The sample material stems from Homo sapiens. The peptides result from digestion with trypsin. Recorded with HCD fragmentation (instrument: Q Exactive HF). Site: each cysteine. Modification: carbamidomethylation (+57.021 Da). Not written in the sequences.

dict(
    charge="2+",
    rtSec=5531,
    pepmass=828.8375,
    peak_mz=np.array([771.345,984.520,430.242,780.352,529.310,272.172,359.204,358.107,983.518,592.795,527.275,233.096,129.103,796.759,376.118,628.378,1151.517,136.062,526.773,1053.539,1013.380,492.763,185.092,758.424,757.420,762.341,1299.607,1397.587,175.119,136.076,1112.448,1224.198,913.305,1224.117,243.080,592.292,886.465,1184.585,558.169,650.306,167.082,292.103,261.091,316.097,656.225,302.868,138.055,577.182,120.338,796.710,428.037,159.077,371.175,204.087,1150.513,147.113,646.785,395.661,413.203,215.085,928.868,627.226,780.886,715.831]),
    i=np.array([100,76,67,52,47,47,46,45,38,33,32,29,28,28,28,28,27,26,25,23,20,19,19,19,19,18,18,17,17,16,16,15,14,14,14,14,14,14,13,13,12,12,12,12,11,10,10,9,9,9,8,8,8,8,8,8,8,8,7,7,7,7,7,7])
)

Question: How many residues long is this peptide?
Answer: It has 14 residues.

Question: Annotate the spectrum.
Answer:
y1+	175.12
y2+	272.17
y3+	359.20
y4+	430.24
y5+	529.31
y6+	628.38
y7+	757.42
y8+	886.47
y9+	983.52
y10+	1150.51
b2+	261.09
b3+	376.12
y10-H3PO4++	526.77
y11-H3PO4++	592.29
b2-H2O+	243.08
b3-H2O+	358.11
a2+	233.10
y10-H3PO4++ 13C	527.28

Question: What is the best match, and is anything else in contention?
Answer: EMDMS(ph)PEEVVASPR
Match confidence: secure, 99%

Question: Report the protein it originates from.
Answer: E3 ubiquitin-protein ligase TRIM32 (TRIM32, Q13049), residues 324 to 337.

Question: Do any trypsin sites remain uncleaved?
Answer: None.

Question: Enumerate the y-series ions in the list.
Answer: y1, y2, y3, y4, y5, y6, y7, y8, y9 and y10.